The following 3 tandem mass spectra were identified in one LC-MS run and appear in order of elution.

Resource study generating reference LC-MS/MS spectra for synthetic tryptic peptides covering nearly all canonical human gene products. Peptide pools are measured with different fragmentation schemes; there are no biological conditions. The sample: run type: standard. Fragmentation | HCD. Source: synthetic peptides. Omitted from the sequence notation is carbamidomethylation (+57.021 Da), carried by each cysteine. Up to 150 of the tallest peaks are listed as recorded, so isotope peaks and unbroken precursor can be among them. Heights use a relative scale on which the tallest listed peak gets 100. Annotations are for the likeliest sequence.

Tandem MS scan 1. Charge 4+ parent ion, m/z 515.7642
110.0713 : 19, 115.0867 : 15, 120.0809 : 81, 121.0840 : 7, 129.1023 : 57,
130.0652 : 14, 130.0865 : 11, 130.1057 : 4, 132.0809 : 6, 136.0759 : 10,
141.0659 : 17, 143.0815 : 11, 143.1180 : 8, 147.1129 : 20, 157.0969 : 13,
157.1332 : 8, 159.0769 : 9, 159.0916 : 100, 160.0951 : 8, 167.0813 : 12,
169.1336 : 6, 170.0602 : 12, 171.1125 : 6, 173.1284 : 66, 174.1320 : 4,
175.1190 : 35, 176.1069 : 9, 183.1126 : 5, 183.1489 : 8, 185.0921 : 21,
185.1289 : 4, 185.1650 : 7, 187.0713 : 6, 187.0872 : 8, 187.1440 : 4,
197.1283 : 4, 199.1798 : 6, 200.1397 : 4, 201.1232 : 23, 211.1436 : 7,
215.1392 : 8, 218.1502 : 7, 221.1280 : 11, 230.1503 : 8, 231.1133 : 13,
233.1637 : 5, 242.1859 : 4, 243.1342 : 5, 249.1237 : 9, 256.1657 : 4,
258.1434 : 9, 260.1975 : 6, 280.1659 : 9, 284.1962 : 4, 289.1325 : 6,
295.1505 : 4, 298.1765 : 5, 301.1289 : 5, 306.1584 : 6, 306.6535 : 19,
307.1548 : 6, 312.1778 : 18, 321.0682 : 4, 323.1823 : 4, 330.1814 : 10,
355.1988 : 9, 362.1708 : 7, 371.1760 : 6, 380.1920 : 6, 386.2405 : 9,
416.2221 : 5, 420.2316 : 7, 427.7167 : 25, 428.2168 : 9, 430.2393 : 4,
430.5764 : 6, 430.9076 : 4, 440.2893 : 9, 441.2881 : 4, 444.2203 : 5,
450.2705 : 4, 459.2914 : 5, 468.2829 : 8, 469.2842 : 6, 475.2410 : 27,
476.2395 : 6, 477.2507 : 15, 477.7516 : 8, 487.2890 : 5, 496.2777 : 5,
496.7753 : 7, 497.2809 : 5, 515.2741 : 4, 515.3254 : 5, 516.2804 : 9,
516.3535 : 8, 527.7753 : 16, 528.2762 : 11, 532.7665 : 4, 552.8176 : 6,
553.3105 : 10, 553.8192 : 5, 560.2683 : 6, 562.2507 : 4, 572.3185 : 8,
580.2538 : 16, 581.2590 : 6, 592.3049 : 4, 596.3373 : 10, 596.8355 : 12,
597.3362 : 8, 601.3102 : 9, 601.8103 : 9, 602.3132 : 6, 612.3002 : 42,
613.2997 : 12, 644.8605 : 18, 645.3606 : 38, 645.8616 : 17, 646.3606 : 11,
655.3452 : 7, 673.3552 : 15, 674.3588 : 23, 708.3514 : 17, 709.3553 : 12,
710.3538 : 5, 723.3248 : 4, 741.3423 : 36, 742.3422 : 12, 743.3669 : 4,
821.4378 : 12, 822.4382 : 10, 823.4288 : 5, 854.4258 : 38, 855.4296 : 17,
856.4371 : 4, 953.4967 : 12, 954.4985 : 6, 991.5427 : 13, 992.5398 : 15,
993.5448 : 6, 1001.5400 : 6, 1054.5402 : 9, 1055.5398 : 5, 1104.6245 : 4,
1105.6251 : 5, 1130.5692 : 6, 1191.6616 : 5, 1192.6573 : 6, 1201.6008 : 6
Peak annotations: 175.1190 is y1, 312.1778 is y2, 475.2410 is y3, 612.3002 is y4, 306.6535 is y4^2, 741.3423 is y5, 371.1760 is y5^2, 854.4258 is y6, 427.7167 is y6^2, 953.4967 is y7, 477.2507 is y7^2, 1054.5402 is y8, 527.7753 is y8^2, 1201.6008 is y9, 601.3102 is y9^2, 187.0713 is b2, 560.2683 is b6, 673.3552 is b7, 295.1505 is y2-17, 723.3248 is y5-18, 362.1708 is y5-18^2, 592.3049 is y9-18^2, 655.3452 is b7-18, 159.0769 is a2, 645.3606 is a7, 143.1180 is int(GL-28), 171.1125 is int(GL), 173.1284 is int(TV-28), 183.1126 is int(TV-18), 201.1232 is int(TV), 215.1392 is int(LE-28), 221.1280 is int(FT-28), 230.1503 is int(TK), 231.1133 is int(FT-18), 243.1342 is int(LE), 249.1237 is int(FT), 258.1434 is int(SGL), 301.1289 is int(HY), 380.1920 is int(LEH), 386.2405 is int(KSGL), 110.0713 is H immonium, 120.0809 is F immonium, 136.0759 is Y immonium, 159.0916 is W immonium, 121.0840 is F immonium M+1, 160.0951 is W immonium M+1, 174.1320 is int(TV-28) M+1, 307.1548 is y4^2 M+1, 428.2168 is y6^2 M+1, 477.7516 is y7^2 M+1, 528.2762 is y8^2 M+1, 601.8103 is y9^2 M+1, 602.3132 is y9^2 M+2, 613.2997 is y4 M+1, 646.3606 is a7 M+1, 742.3422 is y5 M+1, 855.4296 is y6 M+1, 856.4371 is y6 M+2, 954.4985 is y7 M+1, 1055.5398 is y8 M+1
Likeliest peptide: ADTKSGLWFTVLEHYHR (confidence 0.99)
Mods: none
Matched intensity: 55%
Order not shown by the fragments: A1-D2, T3-G6

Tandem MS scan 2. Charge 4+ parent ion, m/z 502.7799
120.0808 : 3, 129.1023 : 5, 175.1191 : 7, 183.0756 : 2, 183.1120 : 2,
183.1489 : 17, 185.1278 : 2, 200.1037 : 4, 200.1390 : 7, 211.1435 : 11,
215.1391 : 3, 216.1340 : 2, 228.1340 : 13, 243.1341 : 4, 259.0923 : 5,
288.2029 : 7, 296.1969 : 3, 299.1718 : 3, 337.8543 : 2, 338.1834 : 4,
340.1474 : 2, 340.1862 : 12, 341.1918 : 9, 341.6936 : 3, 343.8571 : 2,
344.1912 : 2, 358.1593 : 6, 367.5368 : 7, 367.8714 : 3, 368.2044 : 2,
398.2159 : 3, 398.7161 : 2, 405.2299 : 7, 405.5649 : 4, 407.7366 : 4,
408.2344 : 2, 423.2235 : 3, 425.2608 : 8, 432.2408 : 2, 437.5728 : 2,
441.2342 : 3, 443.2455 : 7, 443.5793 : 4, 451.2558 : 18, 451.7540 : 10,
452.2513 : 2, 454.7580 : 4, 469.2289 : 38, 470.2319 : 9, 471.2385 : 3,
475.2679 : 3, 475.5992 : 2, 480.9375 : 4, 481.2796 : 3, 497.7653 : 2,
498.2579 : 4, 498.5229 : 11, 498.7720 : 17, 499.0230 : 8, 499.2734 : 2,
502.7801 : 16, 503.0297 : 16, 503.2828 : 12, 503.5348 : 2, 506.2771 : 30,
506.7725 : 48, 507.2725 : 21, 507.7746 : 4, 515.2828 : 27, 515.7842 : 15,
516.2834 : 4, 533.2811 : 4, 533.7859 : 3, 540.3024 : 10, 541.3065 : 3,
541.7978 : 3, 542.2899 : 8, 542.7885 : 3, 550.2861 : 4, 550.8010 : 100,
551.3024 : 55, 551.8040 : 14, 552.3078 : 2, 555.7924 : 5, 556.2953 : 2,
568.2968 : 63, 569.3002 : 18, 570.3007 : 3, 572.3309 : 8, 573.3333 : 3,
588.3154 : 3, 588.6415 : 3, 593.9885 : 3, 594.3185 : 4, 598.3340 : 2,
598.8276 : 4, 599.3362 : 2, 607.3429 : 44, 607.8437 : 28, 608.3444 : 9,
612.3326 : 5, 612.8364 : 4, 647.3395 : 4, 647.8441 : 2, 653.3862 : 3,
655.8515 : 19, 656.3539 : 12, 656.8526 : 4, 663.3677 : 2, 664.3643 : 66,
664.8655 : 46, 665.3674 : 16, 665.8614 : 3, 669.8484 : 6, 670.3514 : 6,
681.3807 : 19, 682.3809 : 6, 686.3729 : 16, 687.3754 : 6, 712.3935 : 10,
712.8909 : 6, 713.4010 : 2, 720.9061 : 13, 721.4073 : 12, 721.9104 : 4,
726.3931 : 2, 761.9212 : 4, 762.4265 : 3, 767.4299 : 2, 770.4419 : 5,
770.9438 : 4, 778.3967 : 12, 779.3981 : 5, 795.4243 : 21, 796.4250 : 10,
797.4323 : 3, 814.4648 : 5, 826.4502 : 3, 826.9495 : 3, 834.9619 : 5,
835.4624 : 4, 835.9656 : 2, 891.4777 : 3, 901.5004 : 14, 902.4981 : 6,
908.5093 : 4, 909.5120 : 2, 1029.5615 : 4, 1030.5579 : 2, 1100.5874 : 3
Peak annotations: 175.1191 is y1, 288.2029 is y2, 425.2608 is y3, 572.3309 is y4, 686.3729 is y5, 814.4648 is y6, 407.7366 is y6^2, 901.5004 is y7, 451.2558 is y7^2, 1029.5615 is y8, 515.2828 is y8^2, 343.8571 is y8^3, 1100.5874 is y9, 550.8010 is y9^2, 367.5368 is y9^3, 607.3429 is y10^2, 405.2299 is y10^3, 664.3643 is y11^2, 443.2455 is y11^3, 720.9061 is y12^2, 480.9375 is y12^3, 770.4419 is y13^2, 834.9619 is y14^2, 211.1435 is b2, 340.1862 is b3, 469.2289 is b4, 568.2968 is b5, 681.3807 is b6, 795.4243 is b7, 908.5093 is b8, 506.2771 is y8-18^2, 506.7725 is y8-17^2, 541.7978 is y9-18^2, 542.2899 is y9-17^2, 598.3340 is y10-18^2, 598.8276 is y10-17^2, 655.8515 is y11-17^2, 712.3935 is y12-17^2, 761.9212 is y13-17^2, 826.4502 is y14-17^2, 550.2861 is b5-18, 663.3677 is b6-18, 778.3967 is b7-17, 891.4777 is b8-17, 183.1489 is a2, 441.2342 is a4, 540.3024 is a5, 653.3862 is a6, 767.4299 is a7, 498.5229 is parent-17^4, 502.7801 is parent^4, 185.1278 is int(LA), 200.1037 is int(AQ), 200.1390 is int(LN-28), 215.1391 is int(LE-28), 216.1340 is int(SK), 228.1340 is int(LN), 243.1341 is int(LE), 259.0923 is int(EE), 299.1718 is int(NLA), 340.1474 is int(EEV-18), 344.1912 is int(QSK), 358.1593 is int(EEV), 398.2159 is int(FHL), 120.0808 is F immonium, 367.8714 is y9^3 M+1, 368.2044 is y9^3 M+2, 405.5649 is y10^3 M+1, 408.2344 is y6^2 M+1, 443.5793 is y11^3 M+1, 451.7540 is y7^2 M+1, 452.2513 is y7^2 M+2, 470.2319 is b4 M+1, 471.2385 is b4 M+2, 498.7720 is parent-17^4 M+1, 499.0230 is parent-17^4 M+2, 499.2734 is parent-17^4 M+3, 503.0297 is parent^4 M+1, 503.2828 is parent^4 M+2, 503.5348 is parent^4 M+3, 507.2725 is y8-17^2 M+1, 507.7746 is y8-17^2 M+2, 515.7842 is y8^2 M+1, 516.2834 is y8^2 M+2, 541.3065 is a5 M+1, 542.7885 is y9-17^2 M+1, 551.3024 is y9^2 M+1, 551.8040 is y9^2 M+2, 552.3078 is y9^2 M+3, 569.3002 is b5 M+1, 570.3007 is b5 M+2, 573.3333 is y4 M+1, 607.8437 is y10^2 M+1, 608.3444 is y10^2 M+2, 656.3539 is y11-17^2 M+1, 656.8526 is y11-17^2 M+2, 664.8655 is y11^2 M+1, 665.3674 is y11^2 M+2, 682.3809 is b6 M+1, 687.3754 is y5 M+1, 712.8909 is y12-17^2 M+1, 721.4073 is y12^2 M+1, 721.9104 is y12^2 M+2, 762.4265 is y13-17^2 M+1, 770.9438 is y13^2 M+1, 779.3981 is b7-17 M+1, 796.4250 is b7 M+1, 797.4323 is b7 M+2, 826.9495 is y14-17^2 M+1, 835.4624 is y14^2 M+1, 835.9656 is y14^2 M+2, 902.4981 is y7 M+1, 909.5120 is b8 M+1, 1030.5579 is y8 M+1
Likeliest peptide: PLEEVLNLAQSKNFHLR (confidence 0.99)
Mods: none
Matched intensity: 91%
Order not shown by the fragments: P1-L2

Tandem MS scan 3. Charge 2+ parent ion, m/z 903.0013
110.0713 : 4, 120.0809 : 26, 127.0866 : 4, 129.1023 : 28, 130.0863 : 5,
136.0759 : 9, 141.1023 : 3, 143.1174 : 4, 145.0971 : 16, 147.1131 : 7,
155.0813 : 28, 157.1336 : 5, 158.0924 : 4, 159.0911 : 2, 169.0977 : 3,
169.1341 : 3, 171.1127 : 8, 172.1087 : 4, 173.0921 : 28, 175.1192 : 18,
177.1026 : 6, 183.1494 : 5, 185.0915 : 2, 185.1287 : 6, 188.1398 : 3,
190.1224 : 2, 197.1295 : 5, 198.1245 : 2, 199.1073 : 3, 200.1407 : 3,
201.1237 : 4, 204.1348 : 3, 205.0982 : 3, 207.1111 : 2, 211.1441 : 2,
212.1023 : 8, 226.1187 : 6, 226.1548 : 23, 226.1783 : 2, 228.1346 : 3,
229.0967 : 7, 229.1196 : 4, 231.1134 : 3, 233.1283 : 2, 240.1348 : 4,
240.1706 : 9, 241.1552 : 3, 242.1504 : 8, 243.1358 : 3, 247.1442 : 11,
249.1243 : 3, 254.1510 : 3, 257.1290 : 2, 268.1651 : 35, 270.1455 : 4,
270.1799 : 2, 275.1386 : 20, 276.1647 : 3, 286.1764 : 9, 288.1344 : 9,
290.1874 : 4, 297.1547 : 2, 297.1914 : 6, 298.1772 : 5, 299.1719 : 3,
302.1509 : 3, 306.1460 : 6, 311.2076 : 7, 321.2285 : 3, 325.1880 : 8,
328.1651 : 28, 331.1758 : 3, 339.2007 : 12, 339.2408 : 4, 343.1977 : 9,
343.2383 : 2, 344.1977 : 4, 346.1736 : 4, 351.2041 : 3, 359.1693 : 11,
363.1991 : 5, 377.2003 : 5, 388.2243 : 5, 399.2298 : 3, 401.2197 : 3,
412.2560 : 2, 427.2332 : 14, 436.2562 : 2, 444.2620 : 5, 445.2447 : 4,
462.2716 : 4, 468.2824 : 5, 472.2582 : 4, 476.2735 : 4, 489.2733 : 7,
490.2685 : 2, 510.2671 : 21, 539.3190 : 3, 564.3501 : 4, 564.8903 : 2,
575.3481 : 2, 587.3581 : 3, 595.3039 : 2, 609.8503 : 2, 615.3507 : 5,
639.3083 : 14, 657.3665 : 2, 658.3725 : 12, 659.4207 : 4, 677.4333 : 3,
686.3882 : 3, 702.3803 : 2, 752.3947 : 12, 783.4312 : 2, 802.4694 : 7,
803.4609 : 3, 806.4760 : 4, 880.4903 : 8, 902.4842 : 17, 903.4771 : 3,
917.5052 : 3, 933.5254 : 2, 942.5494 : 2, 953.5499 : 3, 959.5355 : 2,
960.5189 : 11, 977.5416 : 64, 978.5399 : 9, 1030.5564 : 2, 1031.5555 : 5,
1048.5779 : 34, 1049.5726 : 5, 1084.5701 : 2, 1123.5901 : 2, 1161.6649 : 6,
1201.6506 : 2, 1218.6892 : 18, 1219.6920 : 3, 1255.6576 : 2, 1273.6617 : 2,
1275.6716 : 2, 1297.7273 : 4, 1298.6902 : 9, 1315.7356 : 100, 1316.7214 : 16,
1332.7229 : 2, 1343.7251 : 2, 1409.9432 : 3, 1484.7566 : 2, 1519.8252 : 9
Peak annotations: 175.1192 is y1, 276.1647 is y2, 363.1991 is y3, 510.2671 is y4, 639.3083 is y5, 752.3947 is y6, 880.4903 is y7, 977.5416 is y8, 489.2733 is y8^2, 1048.5779 is y9, 1161.6649 is y10, 1218.6892 is y11, 609.8503 is y11^2, 1315.7356 is y12, 658.3725 is y12^2, 1519.8252 is y14, 173.0921 is b2, 286.1764 is b3, 343.1977 is b4, 490.2685 is b5, 158.0924 is y1-17, 346.1736 is y3-17, 959.5355 is y8-18, 960.5189 is y8-17, 1031.5555 is y9-17, 1201.6506 is y11-17, 1297.7273 is y12-18, 155.0813 is b2-18, 268.1651 is b3-18, 325.1880 is b4-18, 472.2582 is b5-18, 145.0971 is a2, 462.2716 is a5, 141.1023 is int(AP-28), 143.1174 is int(LG-28), 157.1336 is int(AL-28), 169.0977 is int(AP), 171.1127 is int(LG), 177.1026 is int(GF-28), 185.1287 is int(AL), 205.0982 is int(GF), 226.1548 is int(PK), 242.1504 is int(ALG), 243.1358 is int(IE), 297.1914 is int(APK), 302.1509 is int(GFP), 339.2007 is int(PGIA), 339.2408 is int(PKI), 359.1693 is int(GFPG), 436.2562 is int(PGIAP), 468.2824 is int(PKIE), 564.3501 is int(PGIAPK), 615.3507 is int(PKIEF), 702.3803 is int(PKIEFS), 120.0809 is F immonium, 344.1977 is b4 M+1, 978.5399 is y8 M+1, 1049.5726 is y9 M+1, 1219.6920 is y11 M+1
Likeliest peptide: TALGFPGIAPKIEFSTR (confidence 0.99)
Mods: none
Matched intensity: 61%
Order not shown by the fragments: T1-A2